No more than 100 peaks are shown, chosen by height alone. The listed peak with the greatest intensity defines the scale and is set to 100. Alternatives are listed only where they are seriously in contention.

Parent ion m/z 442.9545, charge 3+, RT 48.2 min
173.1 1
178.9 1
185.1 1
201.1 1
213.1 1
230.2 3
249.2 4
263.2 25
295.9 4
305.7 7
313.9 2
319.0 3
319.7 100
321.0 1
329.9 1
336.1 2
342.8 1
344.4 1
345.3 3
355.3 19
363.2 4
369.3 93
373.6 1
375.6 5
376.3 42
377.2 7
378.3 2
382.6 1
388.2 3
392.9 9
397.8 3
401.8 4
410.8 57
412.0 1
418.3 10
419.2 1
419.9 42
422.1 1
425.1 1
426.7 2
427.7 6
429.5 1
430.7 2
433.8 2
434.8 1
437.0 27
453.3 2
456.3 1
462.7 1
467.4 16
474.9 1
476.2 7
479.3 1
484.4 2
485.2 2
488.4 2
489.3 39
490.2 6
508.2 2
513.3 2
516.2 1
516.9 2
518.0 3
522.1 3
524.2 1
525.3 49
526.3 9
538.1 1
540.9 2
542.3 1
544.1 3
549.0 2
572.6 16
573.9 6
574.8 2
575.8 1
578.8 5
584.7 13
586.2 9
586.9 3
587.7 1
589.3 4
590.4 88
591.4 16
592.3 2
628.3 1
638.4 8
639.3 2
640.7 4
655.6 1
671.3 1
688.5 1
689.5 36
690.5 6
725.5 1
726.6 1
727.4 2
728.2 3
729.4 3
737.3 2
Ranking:
1) (tmt)-SAHIVTLK(tmt) - very strong
Mods: a TMT 6/10/11-plex tag on the N-terminus and a TMT 6/10/11-plex tag on K8
Elemental formula: C55[13C]8H109N13[15N]2O15
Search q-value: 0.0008
Protein: Attractin (ATRN, O75882)
Protein's organism: Homo sapiens
Specificity: one end was not made by the enzyme
Peak assignments: 263.2: b_3++, 319.7: b_4++, 345.3: y_4++, 369.3: b_5++, 376.3: y_1, 377.2: y_1 M+1, 388.2: b_2, 392.9: y_5-H2O++, 401.8: y_5++, 410.8: b_6-H2O++, 419.9: b_6++, 437.0: parent-H2O+++, 467.4: b_7-H2O++, 489.3: y_2, 490.2: y_2 M+1, 525.3: b_3, 526.3: b_3 M+1, 590.4: y_3, 591.4: y_3 M+1, 638.4: b_4, 639.3: b_4 M+1, 689.5: y_4, 690.5: y_4 M+1

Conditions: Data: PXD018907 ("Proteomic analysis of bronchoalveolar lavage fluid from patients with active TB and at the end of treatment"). Taxon: Homo sapiens. BALF supernatant filtered, concentrated, albumin/IgG depleted, acetone precipitated, FASP trypsin digestion, TMT 10-plex labelling, pooled, C18 StageTip high-pH fractionation (10 fractions); nanoLC C18, Orbitrap Fusion Lumos, positive DDA SPS-MS3. The sample: material: bronchoalveolar lavage fluid supernatant; mixed groups: active TB pretreatment and end of treatment in one TMT set; extract: albumin and IgG depleted, C18 StageTip fractionated peptides; fraction: fraction 7. The proteins were cleaved with trypsin. Fragmentation: CID; instrument: Orbitrap Fusion Lumos. Expect fragment mass errors of up to 0.5 m/z.